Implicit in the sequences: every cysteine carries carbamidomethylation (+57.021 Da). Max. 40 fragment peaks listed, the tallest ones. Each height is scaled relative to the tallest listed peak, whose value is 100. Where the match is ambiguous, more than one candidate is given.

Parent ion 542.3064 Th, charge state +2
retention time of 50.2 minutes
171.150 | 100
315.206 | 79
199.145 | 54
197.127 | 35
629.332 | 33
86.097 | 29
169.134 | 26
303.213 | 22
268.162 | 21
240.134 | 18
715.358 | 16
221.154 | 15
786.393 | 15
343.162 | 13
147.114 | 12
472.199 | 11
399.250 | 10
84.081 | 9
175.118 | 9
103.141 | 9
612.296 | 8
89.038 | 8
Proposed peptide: VVVAGDDLPAK (confidence 99%)
Molecular formula: C48H82N12O16 | Error: +1.0 ppm | Explained intensity: 59% | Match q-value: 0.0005 | From protein: Holliday junction branch migration complex subunit RuvA (ruvA, Q97SY4) | Location: 131-141 | Measured neutral mass: 1082.598 Da | Residues the ladder does not order: G5-L8, P9-A10
Ion assignments: 171.150 a2 | 315.206 y3 | 199.145 b2 | 86.097 Imm-L/I | 715.358 y7 | 786.393 y8 | 343.162 internal-VAGD | 147.114 y1 | 84.081 Imm-K-NH3

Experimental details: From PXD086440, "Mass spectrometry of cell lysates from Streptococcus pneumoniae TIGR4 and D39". Organisms in this study: Streptococcus pneumoniae TIGR4 and Streptococcus pneumoniae D39. The peptides come from proteins digested with trypsin. These spectra were measured on Q Exactive HF.